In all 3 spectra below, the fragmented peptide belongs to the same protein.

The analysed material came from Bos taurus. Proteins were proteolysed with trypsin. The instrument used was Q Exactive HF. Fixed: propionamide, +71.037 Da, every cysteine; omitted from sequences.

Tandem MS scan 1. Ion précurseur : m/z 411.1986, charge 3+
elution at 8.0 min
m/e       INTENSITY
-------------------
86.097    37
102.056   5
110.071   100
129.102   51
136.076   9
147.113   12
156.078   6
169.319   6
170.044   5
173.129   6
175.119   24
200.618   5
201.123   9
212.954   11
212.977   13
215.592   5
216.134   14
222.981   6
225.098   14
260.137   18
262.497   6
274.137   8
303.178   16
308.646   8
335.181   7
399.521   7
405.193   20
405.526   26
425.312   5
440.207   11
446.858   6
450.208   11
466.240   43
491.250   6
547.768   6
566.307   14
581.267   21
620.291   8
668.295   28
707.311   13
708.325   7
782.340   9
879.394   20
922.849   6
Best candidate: HSKPNSDYQR - 0.99
Annotated peaks: 110.071 [imm. H] | 136.076 [imm. Y] | 175.119 [y(1)] | 216.134 [internal SK] | 225.098 [b(2)] | 274.137 [b(5)-NH3++] | 303.178 [y(2)] | 335.181 [b(3)-H2O] | 405.193 [precursor-H2O+++] | 405.526 [precursor-NH3+++] | 440.207 [y(7)++] | 466.240 [y(3)] | 547.768 [y(9)++] | 581.267 [y(4)] | 668.295 [y(5)] | 782.340 [y(6)] | 879.394 [y(7)]

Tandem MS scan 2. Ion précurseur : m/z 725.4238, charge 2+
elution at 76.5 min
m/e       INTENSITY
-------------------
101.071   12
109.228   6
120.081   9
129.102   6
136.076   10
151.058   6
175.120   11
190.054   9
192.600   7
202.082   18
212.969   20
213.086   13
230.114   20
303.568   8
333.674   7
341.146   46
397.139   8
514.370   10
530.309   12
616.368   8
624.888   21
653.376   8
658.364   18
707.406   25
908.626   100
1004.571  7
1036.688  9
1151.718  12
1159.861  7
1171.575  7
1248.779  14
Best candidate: SNPDQPAIILLLR - 0.99
Annotated peaks: 101.071 [imm. Q] | 175.120 [y(1)] | 202.082 [b(2)] | 213.086 [internal PD] | 341.146 [internal PDQ] | 397.139 [b(4)-NH3] | 514.370 [y(4)] | 616.368 [y(11)-NH3++] | 624.888 [y(11)++] | 908.626 [y(8)] | 1036.688 [y(9)] | 1151.718 [y(10)] | 1248.779 [y(11)]

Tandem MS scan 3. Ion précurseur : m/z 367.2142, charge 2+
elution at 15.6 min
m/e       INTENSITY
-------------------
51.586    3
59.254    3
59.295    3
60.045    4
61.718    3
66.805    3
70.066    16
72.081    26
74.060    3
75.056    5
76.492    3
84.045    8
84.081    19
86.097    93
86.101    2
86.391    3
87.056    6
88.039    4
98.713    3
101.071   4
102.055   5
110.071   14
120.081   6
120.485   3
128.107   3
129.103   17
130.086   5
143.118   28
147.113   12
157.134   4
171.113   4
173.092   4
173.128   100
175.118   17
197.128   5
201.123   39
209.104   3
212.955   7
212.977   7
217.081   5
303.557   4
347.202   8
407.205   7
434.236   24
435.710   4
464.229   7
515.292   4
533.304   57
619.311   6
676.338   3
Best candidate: SIVSTAR - 0.90
Annotated peaks: 60.045 [a(1)] | 72.081 [imm. V] | 74.060 [imm. T] | 86.097 [imm. L/I] | 173.092 [internal TA] | 173.128 [a(2)] | 175.118 [y(1)] | 201.123 [b(2)] | 347.202 [y(3)] | 434.236 [y(4)] | 515.292 [y(5)-H2O] | 533.304 [y(5)]

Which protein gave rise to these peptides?
Superkiller complex protein 3 (SKIC3, A0A3Q1M8Y4).